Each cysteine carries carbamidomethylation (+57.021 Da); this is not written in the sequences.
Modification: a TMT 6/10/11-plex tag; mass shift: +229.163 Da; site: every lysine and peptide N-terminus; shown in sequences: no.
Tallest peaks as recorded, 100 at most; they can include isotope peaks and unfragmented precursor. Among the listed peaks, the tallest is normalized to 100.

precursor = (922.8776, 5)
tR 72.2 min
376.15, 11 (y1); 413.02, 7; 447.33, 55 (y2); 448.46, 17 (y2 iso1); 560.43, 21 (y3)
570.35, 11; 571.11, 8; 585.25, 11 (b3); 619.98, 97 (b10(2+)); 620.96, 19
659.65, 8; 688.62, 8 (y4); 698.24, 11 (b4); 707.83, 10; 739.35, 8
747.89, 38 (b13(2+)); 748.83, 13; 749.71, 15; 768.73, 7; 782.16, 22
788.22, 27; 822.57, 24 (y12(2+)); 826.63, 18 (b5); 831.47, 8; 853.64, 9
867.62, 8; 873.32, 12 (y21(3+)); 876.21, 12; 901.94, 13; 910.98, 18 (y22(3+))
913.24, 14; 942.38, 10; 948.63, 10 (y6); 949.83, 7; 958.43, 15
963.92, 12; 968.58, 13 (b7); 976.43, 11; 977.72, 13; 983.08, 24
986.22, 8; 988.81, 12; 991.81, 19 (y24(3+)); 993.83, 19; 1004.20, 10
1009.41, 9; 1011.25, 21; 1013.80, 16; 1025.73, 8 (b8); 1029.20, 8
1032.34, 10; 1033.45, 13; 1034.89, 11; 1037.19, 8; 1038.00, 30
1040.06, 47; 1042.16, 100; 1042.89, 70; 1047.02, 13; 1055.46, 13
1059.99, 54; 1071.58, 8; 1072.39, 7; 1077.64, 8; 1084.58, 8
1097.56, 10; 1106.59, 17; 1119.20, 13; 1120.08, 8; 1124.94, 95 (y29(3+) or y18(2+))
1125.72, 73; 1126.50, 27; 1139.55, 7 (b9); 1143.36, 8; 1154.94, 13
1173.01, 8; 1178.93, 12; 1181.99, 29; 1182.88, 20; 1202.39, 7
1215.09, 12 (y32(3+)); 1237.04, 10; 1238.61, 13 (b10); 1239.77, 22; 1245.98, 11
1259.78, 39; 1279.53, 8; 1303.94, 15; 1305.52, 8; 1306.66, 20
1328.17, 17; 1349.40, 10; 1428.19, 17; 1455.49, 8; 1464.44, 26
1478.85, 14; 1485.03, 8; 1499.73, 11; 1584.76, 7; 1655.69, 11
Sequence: QNLLQAAGNVGQASGELLQQIGESDTDPHFQDALM[Oxidation]QLAK
Assignment confidence: 99%
Elemental formula: C192[13C]8H323N53[15N]2O67S
Monoisotopic mass: 4609.3488 Da
Error: +0.6 ppm
Matched intensity: 28%
Bond coverage: 17 of 38
From protein: Talin-1 (TLN1, Q9Y490)
Protein's organism: Homo sapiens
Observed mass: 4609.352 Da
Order not fixed by the main ion series: Q1-L3, G11-A13, S14-G15, E16-L17, Q19-D27, P28-A33, L34-M35

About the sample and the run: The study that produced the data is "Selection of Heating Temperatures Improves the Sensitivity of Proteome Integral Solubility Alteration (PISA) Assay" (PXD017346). The biological source of the sample is Homo sapiens. Lysates reduced (TCEP), alkylated (iodoacetamide), SP3 on-bead Lys-C/trypsin digestion, TMT labelling, pooling, high-pH reversed-phase fractionation into 24 fractions; LC-MS/MS with FAIMS on Orbitrap Fusion. Sample conditions: material: cell line lysate. Cleaved with trypsin. Which instrument and fragmentation? Orbitrap Fusion and CID. Low-resolution MS/MS; allow 0.5 m/z on fragment masses.